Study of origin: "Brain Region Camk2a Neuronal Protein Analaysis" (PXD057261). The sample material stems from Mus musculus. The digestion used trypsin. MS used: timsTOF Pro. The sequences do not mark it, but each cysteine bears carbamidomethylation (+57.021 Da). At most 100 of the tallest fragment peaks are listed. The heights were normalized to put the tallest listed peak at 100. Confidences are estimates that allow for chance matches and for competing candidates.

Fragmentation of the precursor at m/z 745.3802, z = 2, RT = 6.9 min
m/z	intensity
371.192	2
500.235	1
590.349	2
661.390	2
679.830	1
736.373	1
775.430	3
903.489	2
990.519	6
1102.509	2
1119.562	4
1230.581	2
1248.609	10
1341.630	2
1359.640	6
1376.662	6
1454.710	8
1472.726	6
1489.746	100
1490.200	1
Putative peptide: LQEESQNASDKLK (0.99)
Modified residues: none | Molecular formula: C61H104N18O25 | Calculated monoisotopic mass: 1488.7420 Da | Error: +2.6 ppm | Bonds covered: 8 of 12 | From protein: Signal-induced proliferation-associated 1-like protein 1 (Sipa1l1, Q8C0T5) | Species: Mus musculus | Observed mass: 1488.746 Da | Residues the ladder does not order: S9-K13
Labelled peaks: 371.192: b3 | 500.235: b4 | 590.349: y5 | 661.390: y6 | 679.830: y12-H2O²⁺ | 736.373: precursor-H2O²⁺ | 775.430: y7 | 903.489: y8 | 990.519: y9 | 1119.562: y10 | 1248.609: y11 | 1359.640: y12-NH3 | 1376.662: y12 | 1489.746: precursor